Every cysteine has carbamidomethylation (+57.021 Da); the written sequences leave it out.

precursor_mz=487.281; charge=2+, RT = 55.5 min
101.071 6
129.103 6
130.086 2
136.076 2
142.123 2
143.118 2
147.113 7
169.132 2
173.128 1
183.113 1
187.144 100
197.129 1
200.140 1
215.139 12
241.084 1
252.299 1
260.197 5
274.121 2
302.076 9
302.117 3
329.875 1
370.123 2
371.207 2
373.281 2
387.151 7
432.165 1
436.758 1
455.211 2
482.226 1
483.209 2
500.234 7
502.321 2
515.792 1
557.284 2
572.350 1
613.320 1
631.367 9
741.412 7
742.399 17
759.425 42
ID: TIQEEIIK
Confidence: high
PTMs: none
Molecular formula: C43H76N10O15
Calculated mass: 972.5492 Da
Bonds covered: 7 of 7
From protein: Elongation factor G (fusA, A0A3Q8C8L0)
Location: 683-690
Measured neutral mass: 972.547 Da
Residues whose order the peaks leave open: none
What each peak is:
| m/z | ion |
|---|---|
| 147.113 | y1 |
| 260.197 | y2 |
| 373.281 | y3 |
| 502.321 | y4 |
| 631.367 | y5 |
| 759.425 | y6 |
| 436.758 | y7++ |
| 215.139 | b2 |
| 129.103 | y1-H2O |
| 130.086 | y1-NH3 |
| 741.412 | y6-H2O |
| 742.399 | y6-NH3 |
| 371.207 | y6-H2O++ |
| 197.129 | b2-H2O |
| 455.211 | b4-NH3 |
| 187.144 | a2 |
| 387.151 | internal QEE |
| 500.234 | internal IQEE |
| 101.071 | imm(Q) |

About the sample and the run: Recorded for this sample: organism: Liquorilactobacillus hordei; strain: TMW 1.1822; material: whole culture cells; treatment: none (single culture); time: 10 hour; medium: water kefir medium. Digestion of the proteins employed trypsin. Recorded with HCD fragmentation (instrument: Q Exactive HF).